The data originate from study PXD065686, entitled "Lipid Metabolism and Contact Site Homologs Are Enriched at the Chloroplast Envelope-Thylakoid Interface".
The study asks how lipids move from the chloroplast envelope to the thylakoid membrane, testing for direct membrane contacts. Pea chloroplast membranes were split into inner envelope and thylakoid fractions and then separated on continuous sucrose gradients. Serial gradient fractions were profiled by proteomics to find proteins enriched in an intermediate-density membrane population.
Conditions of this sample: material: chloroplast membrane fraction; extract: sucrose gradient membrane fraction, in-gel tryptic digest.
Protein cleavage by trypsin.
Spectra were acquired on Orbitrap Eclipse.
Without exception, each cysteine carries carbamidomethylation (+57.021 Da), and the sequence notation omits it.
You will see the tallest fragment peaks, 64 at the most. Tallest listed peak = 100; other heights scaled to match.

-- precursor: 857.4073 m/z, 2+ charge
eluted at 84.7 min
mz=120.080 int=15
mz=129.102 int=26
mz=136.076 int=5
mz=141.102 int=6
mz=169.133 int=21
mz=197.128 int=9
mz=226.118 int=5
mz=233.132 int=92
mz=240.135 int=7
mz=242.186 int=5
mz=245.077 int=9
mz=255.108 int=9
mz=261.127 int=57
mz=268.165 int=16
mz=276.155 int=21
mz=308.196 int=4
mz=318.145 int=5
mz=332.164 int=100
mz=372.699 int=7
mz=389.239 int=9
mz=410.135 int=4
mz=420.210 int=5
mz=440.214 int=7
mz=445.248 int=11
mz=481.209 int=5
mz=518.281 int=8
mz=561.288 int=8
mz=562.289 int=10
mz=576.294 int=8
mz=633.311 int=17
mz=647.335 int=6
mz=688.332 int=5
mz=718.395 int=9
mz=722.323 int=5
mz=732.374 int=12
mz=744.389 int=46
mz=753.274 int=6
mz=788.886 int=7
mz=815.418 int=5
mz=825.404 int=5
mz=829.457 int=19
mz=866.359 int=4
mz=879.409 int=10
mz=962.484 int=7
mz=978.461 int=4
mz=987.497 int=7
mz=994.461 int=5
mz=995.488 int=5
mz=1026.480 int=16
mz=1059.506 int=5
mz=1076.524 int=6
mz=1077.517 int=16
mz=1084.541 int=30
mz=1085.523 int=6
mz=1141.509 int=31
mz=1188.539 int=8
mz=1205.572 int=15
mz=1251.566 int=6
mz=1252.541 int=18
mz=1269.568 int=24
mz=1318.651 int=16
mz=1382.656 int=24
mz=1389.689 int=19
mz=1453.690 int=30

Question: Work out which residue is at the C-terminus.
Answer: The residue is glutamate (E).

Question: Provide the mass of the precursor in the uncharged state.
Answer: From (m/z − 1.00728) × 2 we get 1712.800 Da.

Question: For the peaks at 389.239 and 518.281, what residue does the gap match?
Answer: Gap of 129.042 observed, consistent with residue mass 129.043 for glutamate (E).

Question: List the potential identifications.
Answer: M[+15.9949]IALQDFM[+15.9949]VDELKE
Confidence: 0.99

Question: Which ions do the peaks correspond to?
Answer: 276.155 = y2, 389.239 = y3, 518.281 = y4, 633.311 = y5, 732.374 = y6, 879.409 = y7, 440.214 = y7(2+), 1026.480 = y8, 1141.509 = y9, 1269.568 = y10, 1382.656 = y11, 1453.690 = y12, 261.127 = b2, 332.164 = b3, 445.248 = b4, 688.332 = b6, 815.418 = y7-64, 962.484 = y8-64, 1077.517 = y9-64, 1205.572 = y10-64, 1251.566 = y10-18, 1252.541 = y10-17, 1318.651 = y11-64, 1389.689 = y12-64, 197.128 = b2-64, 268.165 = b3-64, 233.132 = a2, 825.404 = prec-64(2+), 242.186 = internal-LK, 245.077 = internal-DE, 410.135 = internal-DFM[+15.9949], 120.080 = imm F

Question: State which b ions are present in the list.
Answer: b2, b3, b4 and b6.

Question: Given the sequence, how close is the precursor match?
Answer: theoretical_mz=857.4073; error=0.0 ppm.